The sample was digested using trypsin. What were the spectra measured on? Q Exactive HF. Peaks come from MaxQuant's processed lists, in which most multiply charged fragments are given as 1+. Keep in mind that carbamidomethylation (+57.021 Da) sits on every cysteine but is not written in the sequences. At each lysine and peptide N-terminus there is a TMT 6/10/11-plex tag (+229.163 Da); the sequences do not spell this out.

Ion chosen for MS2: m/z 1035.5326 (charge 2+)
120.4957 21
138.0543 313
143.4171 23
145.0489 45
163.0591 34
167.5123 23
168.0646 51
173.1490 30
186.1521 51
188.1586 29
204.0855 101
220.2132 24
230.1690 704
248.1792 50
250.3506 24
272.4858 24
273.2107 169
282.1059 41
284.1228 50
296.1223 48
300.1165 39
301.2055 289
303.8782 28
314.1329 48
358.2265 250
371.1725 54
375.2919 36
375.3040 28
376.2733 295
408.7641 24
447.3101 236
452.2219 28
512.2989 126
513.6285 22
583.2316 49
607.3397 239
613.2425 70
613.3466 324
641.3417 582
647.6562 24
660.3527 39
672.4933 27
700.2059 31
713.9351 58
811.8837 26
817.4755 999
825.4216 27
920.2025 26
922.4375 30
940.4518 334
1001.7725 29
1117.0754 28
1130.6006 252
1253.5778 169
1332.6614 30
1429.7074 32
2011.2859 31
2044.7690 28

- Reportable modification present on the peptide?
  Negative.

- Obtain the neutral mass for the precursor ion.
  2069.051 Da, from (m/z − 1.00728) × 2.

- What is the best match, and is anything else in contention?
  1. AGPGEPSDPTDPICAK | 99%

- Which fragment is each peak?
  cleaved tag 230.1690; a1 273.2107; int PSD-H2O 282.1059; int PGE 284.1228; int EPS-H2O 296.1223; int PSD 300.1165; b1 301.2055; int EPS 314.1329; b2 358.2265; int PIC 371.1725; y1 376.2733; y2 447.3101; b4 512.2989; int PGEPSD 583.2316; y3 607.3397; int PSDPTD 613.2425; a5 613.3466; b5 641.3417; y5 817.4755; b7 825.4216; b8-H2O 922.4375; b8 940.4518; y8 1130.6006; b11 1253.5778; y10 1332.6614; y11 1429.7074

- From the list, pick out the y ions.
  y1, y2, y3, y5, y8, y10 and y11.

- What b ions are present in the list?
  b1, b2, b4, b5, b7, b8 and b11.

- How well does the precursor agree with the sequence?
  By calculation the m/z is 1035.5325, which means an error of +0.1 ppm.